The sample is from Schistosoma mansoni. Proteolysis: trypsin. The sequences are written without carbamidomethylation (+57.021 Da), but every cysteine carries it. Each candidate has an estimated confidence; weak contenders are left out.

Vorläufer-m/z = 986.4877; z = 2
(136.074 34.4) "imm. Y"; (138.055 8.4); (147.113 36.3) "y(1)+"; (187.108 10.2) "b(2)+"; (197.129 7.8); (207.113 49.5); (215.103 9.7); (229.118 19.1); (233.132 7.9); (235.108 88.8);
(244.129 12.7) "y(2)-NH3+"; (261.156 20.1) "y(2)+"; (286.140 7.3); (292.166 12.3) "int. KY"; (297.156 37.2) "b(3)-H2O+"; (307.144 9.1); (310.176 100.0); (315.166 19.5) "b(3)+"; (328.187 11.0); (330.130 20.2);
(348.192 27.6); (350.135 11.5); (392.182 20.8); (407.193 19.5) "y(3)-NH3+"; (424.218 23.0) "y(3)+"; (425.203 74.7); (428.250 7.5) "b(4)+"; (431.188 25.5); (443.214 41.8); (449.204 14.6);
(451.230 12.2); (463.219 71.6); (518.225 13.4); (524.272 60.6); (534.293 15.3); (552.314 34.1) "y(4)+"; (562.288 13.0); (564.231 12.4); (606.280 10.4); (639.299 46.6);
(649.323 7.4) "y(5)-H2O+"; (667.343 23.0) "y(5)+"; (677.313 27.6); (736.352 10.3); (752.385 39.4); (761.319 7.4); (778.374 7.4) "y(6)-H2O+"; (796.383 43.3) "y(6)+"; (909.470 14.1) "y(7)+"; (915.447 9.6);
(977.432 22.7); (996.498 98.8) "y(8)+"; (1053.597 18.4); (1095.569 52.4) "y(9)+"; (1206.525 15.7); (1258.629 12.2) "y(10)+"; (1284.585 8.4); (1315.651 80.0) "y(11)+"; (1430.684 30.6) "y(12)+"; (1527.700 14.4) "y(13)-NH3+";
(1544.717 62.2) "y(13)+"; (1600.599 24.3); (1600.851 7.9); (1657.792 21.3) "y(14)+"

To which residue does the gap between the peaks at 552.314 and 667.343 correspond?
Observed 115.029, residue mass 115.027, matched to aspartate (D).

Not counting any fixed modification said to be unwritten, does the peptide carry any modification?
Negative.

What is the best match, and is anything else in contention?
VSQLNDGYVSIEDKYNK
Estimated probability: 99%
Other candidates: none close

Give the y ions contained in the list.
y1, y2, y3, y4, y5, y6, y7, y8, y9, y10, y11, y12, y13 and y14.

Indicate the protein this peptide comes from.
Paramyosin (A0A3Q0KFC9), residues 985 to 1001; it is shared, with other genes numbering 1.

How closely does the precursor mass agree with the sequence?
Calc. m/z 986.4865, error +1.2 ppm.

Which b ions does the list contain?
b2, b3 and b4.